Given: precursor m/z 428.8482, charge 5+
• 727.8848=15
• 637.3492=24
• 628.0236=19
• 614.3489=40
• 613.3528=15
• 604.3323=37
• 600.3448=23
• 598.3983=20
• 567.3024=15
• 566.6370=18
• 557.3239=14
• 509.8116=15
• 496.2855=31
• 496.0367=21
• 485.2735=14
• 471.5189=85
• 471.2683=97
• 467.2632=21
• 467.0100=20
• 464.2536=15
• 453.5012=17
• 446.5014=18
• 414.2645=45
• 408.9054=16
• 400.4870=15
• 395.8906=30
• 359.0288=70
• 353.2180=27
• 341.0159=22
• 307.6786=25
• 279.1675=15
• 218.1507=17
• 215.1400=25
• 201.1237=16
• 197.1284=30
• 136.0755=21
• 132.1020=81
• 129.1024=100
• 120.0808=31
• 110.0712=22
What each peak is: y1 +L = 132.1020 | b8²⁺ = 464.2536 | b13²⁺ = 727.8848 | b15³⁺ +KD = 566.6370 | b16³⁺ +L = 604.3323 | b17³⁺ +V = 637.3492
Best match: RQKAEADKNDKAVKDLVVL
Certainty: 0.90
Chemical formula: C92H162N28O30; Theoretical neutral mass: 2139.2012 Da; Precursor mass error: +1.6 ppm; Bonds covered: 6 of 18; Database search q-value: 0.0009; Observed mass: 2139.205 Da; Residues whose order the peaks leave open: R1-K8, N9-V13, K14-D15

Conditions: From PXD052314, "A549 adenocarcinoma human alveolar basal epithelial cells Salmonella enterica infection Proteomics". Species listed for the study: Escherichia coli and Homo sapiens. Keep in mind that nobody digested this sample with a protease before measuring it. MS instrument: Orbitrap Exploris 480 | fragmentation: HCD.